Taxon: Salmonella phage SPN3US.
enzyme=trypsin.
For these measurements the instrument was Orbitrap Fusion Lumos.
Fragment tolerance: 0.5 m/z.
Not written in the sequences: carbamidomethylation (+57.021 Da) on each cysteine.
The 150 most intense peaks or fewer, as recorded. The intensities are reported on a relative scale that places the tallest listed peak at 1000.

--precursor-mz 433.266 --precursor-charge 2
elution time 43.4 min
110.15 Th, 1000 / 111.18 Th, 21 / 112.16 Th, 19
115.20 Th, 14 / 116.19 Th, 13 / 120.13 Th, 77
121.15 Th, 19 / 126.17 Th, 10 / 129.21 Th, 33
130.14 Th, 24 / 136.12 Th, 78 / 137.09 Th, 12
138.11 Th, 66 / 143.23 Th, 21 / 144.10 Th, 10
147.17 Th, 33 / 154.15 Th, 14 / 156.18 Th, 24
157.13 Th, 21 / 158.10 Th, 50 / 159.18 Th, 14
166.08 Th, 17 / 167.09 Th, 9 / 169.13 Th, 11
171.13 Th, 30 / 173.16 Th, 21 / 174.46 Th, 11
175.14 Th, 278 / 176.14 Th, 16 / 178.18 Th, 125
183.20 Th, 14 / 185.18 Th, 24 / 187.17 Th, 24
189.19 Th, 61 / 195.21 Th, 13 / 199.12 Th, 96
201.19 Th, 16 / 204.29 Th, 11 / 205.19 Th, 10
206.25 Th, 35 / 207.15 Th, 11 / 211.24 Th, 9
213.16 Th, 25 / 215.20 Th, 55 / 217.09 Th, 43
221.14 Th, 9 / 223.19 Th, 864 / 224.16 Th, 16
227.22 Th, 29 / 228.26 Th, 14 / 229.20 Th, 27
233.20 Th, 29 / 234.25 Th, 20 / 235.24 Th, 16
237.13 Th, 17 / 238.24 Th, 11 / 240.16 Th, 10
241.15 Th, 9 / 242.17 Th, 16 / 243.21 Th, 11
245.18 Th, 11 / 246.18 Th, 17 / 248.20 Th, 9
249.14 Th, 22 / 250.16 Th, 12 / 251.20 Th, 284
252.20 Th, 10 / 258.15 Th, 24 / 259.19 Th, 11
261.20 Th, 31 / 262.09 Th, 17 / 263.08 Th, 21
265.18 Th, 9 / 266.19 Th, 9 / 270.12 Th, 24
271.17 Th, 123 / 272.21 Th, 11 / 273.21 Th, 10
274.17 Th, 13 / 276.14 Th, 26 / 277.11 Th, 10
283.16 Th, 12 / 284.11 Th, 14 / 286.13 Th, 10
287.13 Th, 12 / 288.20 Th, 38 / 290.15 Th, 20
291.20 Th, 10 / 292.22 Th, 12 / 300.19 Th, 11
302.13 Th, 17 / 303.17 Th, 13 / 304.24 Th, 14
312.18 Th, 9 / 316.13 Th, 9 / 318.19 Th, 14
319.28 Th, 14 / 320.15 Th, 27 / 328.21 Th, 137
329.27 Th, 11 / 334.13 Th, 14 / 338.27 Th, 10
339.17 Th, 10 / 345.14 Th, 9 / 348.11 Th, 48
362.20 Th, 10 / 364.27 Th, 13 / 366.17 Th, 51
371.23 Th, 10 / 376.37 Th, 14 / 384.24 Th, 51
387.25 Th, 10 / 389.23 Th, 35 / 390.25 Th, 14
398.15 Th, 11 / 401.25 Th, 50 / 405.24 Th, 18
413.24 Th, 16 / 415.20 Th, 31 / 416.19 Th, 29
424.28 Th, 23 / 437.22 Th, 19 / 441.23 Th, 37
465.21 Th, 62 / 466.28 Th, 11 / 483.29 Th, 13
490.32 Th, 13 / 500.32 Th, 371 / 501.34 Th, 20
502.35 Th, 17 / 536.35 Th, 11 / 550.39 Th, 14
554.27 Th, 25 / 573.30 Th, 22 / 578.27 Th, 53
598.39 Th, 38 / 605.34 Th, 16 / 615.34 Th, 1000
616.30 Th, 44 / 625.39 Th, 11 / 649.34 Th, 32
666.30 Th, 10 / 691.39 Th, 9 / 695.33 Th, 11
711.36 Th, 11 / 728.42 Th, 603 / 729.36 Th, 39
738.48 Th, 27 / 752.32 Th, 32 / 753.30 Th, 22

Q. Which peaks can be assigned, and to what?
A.
  158.10 y1-NH3
  175.14 y1
  223.19 a2
  251.20 b2
  270.12 y2-H2O
  271.17 y2-NH3
  288.20 y2
  348.11 b3-H2O
  366.17 b3
  384.24 y3-NH3
  401.25 y3
  465.21 b4
  466.28 b4 iso1
  500.32 y4
  501.34 y4 iso1
  578.27 b5
  615.34 y5
  616.30 y5 iso1
  728.42 y6
  729.36 y6 iso1

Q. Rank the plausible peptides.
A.
  HIDVILR (confidence 0.99)

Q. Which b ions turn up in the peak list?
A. b2, b3, b4 and b5.

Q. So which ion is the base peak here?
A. The annotation at m/z 615.34 is y5, which stands for the last 5 residues (DVILR), charge 1+.